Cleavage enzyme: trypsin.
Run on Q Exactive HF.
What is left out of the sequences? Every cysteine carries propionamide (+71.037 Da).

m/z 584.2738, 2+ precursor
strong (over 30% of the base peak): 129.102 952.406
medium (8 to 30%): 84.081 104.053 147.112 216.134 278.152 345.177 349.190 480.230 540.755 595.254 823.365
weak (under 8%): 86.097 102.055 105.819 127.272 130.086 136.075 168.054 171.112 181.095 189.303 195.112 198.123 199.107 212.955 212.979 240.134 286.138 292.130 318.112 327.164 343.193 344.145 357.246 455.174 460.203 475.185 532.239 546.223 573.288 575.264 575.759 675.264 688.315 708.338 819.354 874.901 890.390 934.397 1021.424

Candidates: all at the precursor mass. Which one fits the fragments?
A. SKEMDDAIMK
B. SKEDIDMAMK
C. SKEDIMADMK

B.

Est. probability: 99%
Peak annotations: y1 147.112; y2 278.152; y3 349.190; y4 480.230; y5 595.254; y6 708.338; y7 823.365; y8 952.406; y9^2+ 540.755; b2 216.134; b3 345.177; b4 460.203; b5 573.288; b6 688.315; b7 819.354; b8 890.390; b9 1021.424; y1-H2O 129.102; y1-NH3 130.086; y8-H2O 934.397; y9-NH3^2+ 532.239; b2-H2O 198.123; b2-NH3 199.107; b3-H2O 327.164; precursor-H2O^2+ 575.264; precursor-NH3^2+ 575.759; int(DMA) 318.112; int(DID) 344.145; int(DIDM) 475.185; K-NH3 immonium 84.081; L/I immonium 86.097; E immonium 102.055; M immonium 104.053